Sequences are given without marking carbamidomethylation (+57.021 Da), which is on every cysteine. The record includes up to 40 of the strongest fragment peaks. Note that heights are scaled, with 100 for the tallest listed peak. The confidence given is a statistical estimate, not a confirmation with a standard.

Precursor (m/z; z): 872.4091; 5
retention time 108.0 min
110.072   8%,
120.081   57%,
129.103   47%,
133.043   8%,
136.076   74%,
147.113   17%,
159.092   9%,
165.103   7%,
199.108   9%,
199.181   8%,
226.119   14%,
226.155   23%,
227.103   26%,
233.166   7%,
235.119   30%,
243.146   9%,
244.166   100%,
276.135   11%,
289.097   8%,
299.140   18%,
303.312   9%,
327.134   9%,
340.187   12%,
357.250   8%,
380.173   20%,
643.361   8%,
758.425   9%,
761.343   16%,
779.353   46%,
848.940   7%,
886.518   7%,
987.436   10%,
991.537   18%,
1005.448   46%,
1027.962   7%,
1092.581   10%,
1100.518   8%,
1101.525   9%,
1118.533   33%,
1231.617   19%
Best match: HPYFYAPELLYYANKYN(deam)GVFQECCQAEDKGACLLPK, low; else HPYFYAPELLYYANKYNGVFQ(deam)ECCQAEDKGACLLPK, very low; else HPYFYAPELLYYAN(deam)KYNGVFQECCQAEDKGACLLPK, very low; else HPYFYAPELLYYANKYNGVFQECCQ(deam)AEDKGACLLPK, very low
The doubt is over which residue is modified.
Organism: Bos taurus | Observed mass: 4357.009 Da
Marked peaks (first sequence): {"244.166": "y2+", "136.076": "immonium Y", "120.081": "immonium F", "129.103": "y1-H2O+", "779.353": "b6+", "1005.448": "b8+", "1118.533": "b9+", "235.119": "b2+", "227.103": "internal-PE", "226.155": "y2-H2O+", "380.173": "b3-H2O+", "1231.617": "b10+", "299.140": "internal-YY-CO", "147.113": "y1+", "761.343": "b6-H2O+", "340.187": "internal-PEL", "276.135": "internal-FQ", "987.436": "b8-H2O+", "758.425": "y7+", "1101.525": "b9-H2O+ iso1", "243.146": "internal-NK", "327.134": "internal-YY", "199.108": "internal-PE-CO", "133.043": "immonium C(cam)", "289.097": "internal-CQ", "1100.518": "b9-H2O+", "357.250": "y3+", "110.072": "immonium H", "886.518": "y8+"}

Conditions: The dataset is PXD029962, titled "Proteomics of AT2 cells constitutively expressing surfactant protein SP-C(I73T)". Sample origin: Mus musculus. Experimental condition: strain: C57BL/6J; material: isolated lung alveolar type 2 cells; genotype: wild type (WT/CreERT). Peptides were produced with trypsin as the protease. Recorded with HCD fragmentation (instrument: Q Exactive HF).